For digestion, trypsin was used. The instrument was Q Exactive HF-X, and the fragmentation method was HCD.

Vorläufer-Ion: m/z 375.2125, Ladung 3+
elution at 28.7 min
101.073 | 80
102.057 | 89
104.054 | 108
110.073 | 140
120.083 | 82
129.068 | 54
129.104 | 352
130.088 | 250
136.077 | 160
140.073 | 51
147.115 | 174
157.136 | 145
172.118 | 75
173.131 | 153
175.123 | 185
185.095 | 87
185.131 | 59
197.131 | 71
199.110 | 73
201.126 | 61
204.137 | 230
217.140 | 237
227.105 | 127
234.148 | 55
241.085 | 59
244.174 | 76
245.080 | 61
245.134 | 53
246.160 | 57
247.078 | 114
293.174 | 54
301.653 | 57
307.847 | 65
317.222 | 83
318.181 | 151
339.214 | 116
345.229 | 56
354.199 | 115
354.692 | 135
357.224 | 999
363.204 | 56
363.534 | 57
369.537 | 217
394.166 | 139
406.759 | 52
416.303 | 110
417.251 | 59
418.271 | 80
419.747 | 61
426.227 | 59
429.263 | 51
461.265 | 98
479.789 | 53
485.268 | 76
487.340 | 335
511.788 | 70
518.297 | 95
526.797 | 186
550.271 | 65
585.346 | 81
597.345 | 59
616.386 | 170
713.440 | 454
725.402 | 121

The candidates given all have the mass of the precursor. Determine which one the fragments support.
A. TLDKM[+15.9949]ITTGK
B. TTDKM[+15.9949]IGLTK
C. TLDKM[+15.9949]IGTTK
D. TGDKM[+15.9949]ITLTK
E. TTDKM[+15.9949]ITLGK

Best fit: E
A count of matched b and y ions gives 3 for A, 4 for B, 2 for C, 2 for D and 6 for E.

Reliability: 99%
Peaks accounted for: 129.104 y1-H2O | 130.088 y1-NH3 | 204.137 y2 | 369.537 parent-NH3 3+ | 147.115 y1 | 104.054 imm. M | 461.265 y8 2+ | 185.095 b2-H2O | 317.222 y3 | 418.271 y4 | 511.788 y9 2+ | 307.847 y8 3+ | 201.126 y4-NH3 2+ | 479.789 y9-CH4SO 2+ | 429.263 y8-CH4SO 2+